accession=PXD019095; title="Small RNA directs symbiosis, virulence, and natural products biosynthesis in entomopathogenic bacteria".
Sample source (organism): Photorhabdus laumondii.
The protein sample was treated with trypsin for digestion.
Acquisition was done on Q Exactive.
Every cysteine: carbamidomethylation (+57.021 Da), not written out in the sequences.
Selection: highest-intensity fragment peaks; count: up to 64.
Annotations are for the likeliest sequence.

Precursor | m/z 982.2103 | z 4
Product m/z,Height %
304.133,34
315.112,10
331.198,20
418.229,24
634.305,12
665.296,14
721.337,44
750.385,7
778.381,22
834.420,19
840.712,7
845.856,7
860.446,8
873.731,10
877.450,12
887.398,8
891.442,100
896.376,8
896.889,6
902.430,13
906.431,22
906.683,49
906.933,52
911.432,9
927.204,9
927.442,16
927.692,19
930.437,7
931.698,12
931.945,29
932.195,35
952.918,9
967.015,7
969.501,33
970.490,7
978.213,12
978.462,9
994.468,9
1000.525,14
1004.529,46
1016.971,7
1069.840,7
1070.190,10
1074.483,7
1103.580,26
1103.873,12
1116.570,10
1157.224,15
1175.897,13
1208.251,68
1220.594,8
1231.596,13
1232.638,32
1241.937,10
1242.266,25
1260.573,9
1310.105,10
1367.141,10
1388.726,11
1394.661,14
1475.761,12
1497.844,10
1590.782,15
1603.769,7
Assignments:
- 331.198: y3
- 418.229: y4
- 634.305: y6
- 721.337: y7
- 834.420: y8
- 891.442: y9
- 1004.529: y10
- 1103.580: y11
- 1232.638: y12
- 1388.726: y14
- 1475.761: y15
- 1590.782: y16
- 967.015: y19^2+
- 1069.840: y30^3+
- 1175.897: y33^3+
- 1208.251: y34^3+
- 906.431: y34^4+
- 1241.937: y35^3+
- 931.698: y35^4+
- 304.133: b3
- 1260.573: b36^3+
- 315.112: internal PGC
- 906.683: y34^4+ M+1
- 906.933: y34^4+ M+2
- 931.945: y35^4+ M+1
- 932.195: y35^4+ M+2
- 1070.190: y30^3+ M+1
- 1242.266: y35^3+ M+1
Match: AMTPGCTVQACGLRDEMDTLKDSGVEVLGISTDSPSK [firm, 99%]
Precursor error: -2.4 ppm
Bonds covered: 18 of 36
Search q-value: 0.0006
Residues the ladder does not order: A1-M2, G5-T7, V8-D18, T19-K21, G24-V25, T32-D33, P35-S36